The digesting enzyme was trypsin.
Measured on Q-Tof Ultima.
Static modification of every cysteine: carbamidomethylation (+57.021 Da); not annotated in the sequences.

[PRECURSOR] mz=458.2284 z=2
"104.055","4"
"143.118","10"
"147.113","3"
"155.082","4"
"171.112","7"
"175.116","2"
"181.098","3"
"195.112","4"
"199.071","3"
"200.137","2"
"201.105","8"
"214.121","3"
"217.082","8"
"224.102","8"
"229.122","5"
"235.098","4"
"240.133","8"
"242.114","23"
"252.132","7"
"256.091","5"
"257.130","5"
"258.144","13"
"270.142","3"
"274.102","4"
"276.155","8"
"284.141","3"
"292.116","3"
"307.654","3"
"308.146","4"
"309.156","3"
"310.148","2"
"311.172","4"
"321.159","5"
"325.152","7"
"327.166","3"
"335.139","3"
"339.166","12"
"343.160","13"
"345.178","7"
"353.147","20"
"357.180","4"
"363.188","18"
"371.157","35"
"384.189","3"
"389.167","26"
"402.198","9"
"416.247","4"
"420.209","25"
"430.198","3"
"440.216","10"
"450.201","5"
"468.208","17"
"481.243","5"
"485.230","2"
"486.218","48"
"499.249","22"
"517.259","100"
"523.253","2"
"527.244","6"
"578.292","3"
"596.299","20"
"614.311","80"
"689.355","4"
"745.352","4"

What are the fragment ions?
147.113: y1 +K, 276.155: y2 +E, 363.188: y3 +S, 420.209: y4 +G, 517.259: y5 +P, 614.311: y6 +P, 745.352: y7 +M, 171.112: b2 +GI, 258.144: y2-H2O, 345.178: y3-H2O, 402.198: y4-H2O, 499.249: y5-H2O, 596.299: y6-H2O, 284.141: b3-H2O, 143.118: a2, 155.082: PG internal, 195.112: PP internal, 199.071: SE-H2O internal, 217.082: SE internal, 224.102: PGS-H2O internal, 242.114: PGS internal, 252.132: PPG internal, 256.091: GSE-H2O internal, 274.102: GSE internal, 339.166: PPGS internal, 371.157: PGSE internal, 468.208: PPGSE internal, 104.055: immonium M

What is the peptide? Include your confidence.
GIMPPGSEK (0.99)

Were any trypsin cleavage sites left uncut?
There are none.

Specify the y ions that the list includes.
y1, y2, y3, y4, y5, y6 and y7.

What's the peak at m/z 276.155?
m/z 276.155 is identified as y2, representing the last 2 residues (EK), charge 1+.

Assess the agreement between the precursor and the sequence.
The theoretical value, m/z 458.2339, yields a relative error of -11.9 ppm.